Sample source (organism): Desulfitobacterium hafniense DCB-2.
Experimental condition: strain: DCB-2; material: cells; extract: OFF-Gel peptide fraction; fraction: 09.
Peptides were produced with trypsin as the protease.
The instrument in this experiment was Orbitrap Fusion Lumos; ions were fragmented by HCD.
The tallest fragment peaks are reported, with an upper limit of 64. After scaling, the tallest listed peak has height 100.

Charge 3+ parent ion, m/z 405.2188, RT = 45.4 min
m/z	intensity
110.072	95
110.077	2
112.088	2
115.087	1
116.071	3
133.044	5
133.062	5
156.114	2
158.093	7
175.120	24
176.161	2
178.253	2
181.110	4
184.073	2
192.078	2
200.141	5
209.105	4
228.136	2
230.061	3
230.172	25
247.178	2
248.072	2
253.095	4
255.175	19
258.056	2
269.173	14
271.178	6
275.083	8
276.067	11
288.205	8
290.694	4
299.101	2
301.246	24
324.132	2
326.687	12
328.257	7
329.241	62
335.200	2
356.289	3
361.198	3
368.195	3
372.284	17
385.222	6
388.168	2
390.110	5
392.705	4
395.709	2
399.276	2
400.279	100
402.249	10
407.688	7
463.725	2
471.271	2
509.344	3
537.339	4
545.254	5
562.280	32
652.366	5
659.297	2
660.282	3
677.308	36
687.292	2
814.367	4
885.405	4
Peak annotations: y1 +R at 175.120, y2 +L at 288.205, y3 +N at 402.249, y4 +C[Carbamidomethyl] at 562.280, y5 +D at 677.308, y6 +H at 814.367, y6²⁺ at 407.688, y7 +A at 885.405, b1 +[TMT6plex]-V at 329.241, b2 +A at 400.279, b3 +H at 537.339, b3²⁺ at 269.173, b4 +D at 652.366, b4²⁺ at 326.687, b6²⁺ +C[Carbamidomethyl]N at 463.725, y1-NH3 at 158.093, y2-NH3 at 271.178, y3-NH3 at 385.222, y4-NH3 at 545.254, y5-H2O at 659.297, y5-NH3 at 660.282, a1 at 301.246, a2 at 372.284, a3 at 509.344, int. AH-CO at 181.110, int. NL-CO at 200.141, int. AH at 209.105, int. NL at 228.136, int. DC[Carbamidomethyl]-CO at 248.072, int. HD at 253.095, int. C[Carbamidomethyl]N at 275.083, int. DC[Carbamidomethyl] at 276.067, int. AHD at 324.132, int. C[Carbamidomethyl]NL at 388.168, int. DC[Carbamidomethyl]N at 390.110, imm(H) at 110.072, imm(R-NH3) at 112.088, imm(C(cam)) at 133.044, tag ion at 230.172
Assignment: [TMT6plex]-VAHDC[Carbamidomethyl]NLR
Assignment confidence: almost certain, 99%
Mods: a TMT 6/10/11-plex tag on the N-terminus and carbamidomethylation on C5; Molecular formula: C47[13C]4H85N16[15N]O15S; Precursor error: +9.0 ppm; Matched intensity: 88%; Bond coverage: 7 of 7; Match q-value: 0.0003; From protein: Radical SAM domain protein (Dhaf_4919, B8G0H7); Location: 117-124; Observed mass: 1212.635 Da; Stretches of unproven order: none